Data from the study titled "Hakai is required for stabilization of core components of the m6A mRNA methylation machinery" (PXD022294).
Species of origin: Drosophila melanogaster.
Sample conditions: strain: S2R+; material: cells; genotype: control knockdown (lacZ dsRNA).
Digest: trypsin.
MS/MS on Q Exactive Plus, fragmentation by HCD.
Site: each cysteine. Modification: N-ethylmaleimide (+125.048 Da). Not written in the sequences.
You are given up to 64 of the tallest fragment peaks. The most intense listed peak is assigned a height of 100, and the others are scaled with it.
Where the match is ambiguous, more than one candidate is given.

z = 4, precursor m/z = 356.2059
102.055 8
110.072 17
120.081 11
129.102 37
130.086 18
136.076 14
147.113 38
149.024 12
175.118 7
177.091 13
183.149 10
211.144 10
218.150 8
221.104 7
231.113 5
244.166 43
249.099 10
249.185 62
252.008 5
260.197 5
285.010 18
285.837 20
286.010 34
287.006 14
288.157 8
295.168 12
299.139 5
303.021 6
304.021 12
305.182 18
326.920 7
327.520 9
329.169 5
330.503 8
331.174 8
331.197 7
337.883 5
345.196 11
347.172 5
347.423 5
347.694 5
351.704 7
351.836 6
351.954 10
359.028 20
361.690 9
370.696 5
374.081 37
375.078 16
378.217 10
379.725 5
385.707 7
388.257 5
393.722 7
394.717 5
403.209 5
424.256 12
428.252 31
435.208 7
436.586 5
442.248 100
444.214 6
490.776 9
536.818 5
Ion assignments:
mz,ion
147.11,y(1)
244.17,y(2)
403.21,b(4)
385.71,b(7)²⁺
442.25,b(8)²⁺
295.17,b(8)³⁺
490.78,b(9)²⁺
327.52,b(9)³⁺
129.10,y(1)-H2O
130.09,y(1)-NH3
424.26,y(4)-H2O
536.82,y(10)-H2O²⁺
351.70,precursor-H2O⁴⁺
110.07,imm. H
351.95,precursor-H2O⁴⁺ iso1
First choice: PPHANRPLPPTPK, probability 0.99
Mods: none
Chemical formula: C65H104N20O16
Monoisotopic mass: 1420.7939 Da
Precursor mass error: +0.4 ppm
Explained intensity: 37%
Backbone bonds with an ion: 6 of 12
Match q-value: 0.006
Measured neutral mass: 1420.794 Da
Order taken from the database: P1-A4, N5-P7, P10-T11